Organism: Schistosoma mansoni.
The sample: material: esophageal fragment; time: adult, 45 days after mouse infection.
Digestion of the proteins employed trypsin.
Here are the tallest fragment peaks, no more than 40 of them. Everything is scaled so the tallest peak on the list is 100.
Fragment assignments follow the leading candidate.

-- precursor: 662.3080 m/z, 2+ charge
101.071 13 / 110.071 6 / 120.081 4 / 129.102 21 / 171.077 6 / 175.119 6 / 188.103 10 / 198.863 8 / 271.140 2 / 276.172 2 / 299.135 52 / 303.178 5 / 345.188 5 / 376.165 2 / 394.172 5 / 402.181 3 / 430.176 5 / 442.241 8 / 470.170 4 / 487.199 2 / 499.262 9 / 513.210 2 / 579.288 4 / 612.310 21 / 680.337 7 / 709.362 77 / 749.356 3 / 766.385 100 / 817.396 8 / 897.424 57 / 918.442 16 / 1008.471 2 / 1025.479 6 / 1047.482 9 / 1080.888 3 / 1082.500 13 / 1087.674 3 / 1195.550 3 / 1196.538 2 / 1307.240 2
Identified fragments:
m/z 175.119: y1+ +R
m/z 345.188: y3+ +P[Oxidation]G
m/z 442.241: y4+ +P
m/z 499.262: y5+ +G
m/z 612.310: y6+ +P[Oxidation]
m/z 709.362: y7+ +P
m/z 766.385: y8+ +G
m/z 897.424: y9+ +M
m/z 1025.479: y10+ +Q
m/z 1082.500: y11+ +G
m/z 1195.550: y12+ +P[Oxidation]
m/z 299.135: b4+
m/z 749.356: y8-NH3+
m/z 101.071: a2+
m/z 271.140: a4+
m/z 171.077: P[Oxidation]G internal
m/z 430.176: P[Oxidation]GQM internal
m/z 487.199: P[Oxidation]GQMG internal
Peptide call: GAP[Oxidation]GQMGPP[Oxidation]GPP[Oxidation]GR (prob. 75%)